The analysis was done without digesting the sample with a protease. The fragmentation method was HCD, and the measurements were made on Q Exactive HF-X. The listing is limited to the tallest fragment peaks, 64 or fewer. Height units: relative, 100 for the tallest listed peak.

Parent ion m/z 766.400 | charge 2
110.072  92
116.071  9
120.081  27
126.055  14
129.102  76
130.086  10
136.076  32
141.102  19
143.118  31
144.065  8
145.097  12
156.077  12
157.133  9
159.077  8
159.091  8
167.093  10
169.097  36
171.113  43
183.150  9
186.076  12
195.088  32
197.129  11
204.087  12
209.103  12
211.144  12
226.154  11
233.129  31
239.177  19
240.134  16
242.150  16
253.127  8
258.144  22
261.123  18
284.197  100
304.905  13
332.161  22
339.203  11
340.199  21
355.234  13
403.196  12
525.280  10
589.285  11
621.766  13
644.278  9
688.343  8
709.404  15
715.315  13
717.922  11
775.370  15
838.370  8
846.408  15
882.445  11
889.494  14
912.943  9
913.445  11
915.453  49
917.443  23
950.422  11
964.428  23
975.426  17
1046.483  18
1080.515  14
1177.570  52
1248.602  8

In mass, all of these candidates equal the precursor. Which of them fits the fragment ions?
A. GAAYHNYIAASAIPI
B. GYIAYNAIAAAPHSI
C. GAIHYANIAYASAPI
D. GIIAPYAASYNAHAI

Candidate D.

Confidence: 99%
Assignments: b3 284.197 | Imm-H 110.072 | y11 1177.570 | b2 171.113 | Imm-Y 136.076 | a2 143.118 | y9 917.443 | APY internal 332.161 | y3 340.199 | y8 846.408 | y7 775.370 | y10 1080.515 | b4 355.234 | APYA internal 403.196 | y11^2+ 589.285 | y5 525.280 | y6 688.343 | y12 1248.602